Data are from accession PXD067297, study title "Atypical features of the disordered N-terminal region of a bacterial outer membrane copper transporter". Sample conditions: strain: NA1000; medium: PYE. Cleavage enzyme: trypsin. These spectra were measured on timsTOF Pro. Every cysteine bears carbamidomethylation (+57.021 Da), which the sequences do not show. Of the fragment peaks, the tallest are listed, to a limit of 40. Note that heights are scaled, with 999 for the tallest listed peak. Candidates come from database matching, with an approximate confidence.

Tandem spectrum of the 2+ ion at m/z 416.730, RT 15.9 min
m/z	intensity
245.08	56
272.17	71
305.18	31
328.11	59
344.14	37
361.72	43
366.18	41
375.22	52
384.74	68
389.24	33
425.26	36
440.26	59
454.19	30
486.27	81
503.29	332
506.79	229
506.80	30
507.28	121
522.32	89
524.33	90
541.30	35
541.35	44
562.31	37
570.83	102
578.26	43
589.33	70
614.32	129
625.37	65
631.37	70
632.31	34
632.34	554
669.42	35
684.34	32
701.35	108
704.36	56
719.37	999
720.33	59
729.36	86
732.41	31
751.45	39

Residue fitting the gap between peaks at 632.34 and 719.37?
The step is 87.03; serine (S) has residue mass 87.03 and matches it.

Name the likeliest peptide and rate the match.
1) LSENLTR	0.95

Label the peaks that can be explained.
719.37,y6
632.34,y5
503.29,y4
614.32,y5-H2O
701.35,y6-H2O
486.27,y4-NH3

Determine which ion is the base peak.
The peak at m/z 719.37 is the ion y6, which here means the last 6 residues (SENLTR), charge 1+.

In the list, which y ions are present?
y4, y5 and y6.